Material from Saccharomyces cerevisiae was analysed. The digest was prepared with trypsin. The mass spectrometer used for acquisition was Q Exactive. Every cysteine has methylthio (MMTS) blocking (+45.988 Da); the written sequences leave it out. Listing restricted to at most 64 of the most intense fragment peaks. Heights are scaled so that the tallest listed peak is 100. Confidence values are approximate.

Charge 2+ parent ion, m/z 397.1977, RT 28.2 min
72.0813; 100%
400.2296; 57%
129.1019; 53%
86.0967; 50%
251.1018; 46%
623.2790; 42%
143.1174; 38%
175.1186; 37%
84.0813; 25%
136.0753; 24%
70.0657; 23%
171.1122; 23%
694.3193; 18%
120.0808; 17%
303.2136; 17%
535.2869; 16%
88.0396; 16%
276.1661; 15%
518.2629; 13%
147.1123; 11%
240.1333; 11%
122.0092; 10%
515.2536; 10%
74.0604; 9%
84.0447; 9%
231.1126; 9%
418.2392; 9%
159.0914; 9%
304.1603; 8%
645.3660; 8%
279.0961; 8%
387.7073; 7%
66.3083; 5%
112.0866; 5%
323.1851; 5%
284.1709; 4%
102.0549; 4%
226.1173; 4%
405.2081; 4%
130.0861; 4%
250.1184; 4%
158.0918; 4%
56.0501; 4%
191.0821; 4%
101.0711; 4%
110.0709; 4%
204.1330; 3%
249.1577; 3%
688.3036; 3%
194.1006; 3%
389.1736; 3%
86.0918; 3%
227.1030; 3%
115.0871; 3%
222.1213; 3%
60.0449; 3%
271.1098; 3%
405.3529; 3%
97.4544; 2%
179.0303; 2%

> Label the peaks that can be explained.
60.0449 [Imm-S] | 72.0813 [Imm-V] | 74.0604 [Imm-T] | 84.0447 [Imm-E-H2O] | 102.0549 [Imm-E] | 112.0866 [Imm-R-NH3] | 143.1174 [a2] | 158.0918 [y1-NH3] | 171.1122 [b2] | 175.1186 [y1] | 240.1333 [b3-H2O] | 276.1661 [y2] | 405.2081 [y3] | 623.2790 [y5] | 694.3193 [y6]

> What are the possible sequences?
VASMETR (0.98)

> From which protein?
Ribosomal lysine N-methyltransferase 3 (RKM3, P38222), residues 271 to 277.

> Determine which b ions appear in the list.
b2.

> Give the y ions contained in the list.
y1, y2, y3, y5 and y6.

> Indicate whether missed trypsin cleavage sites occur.
No, none.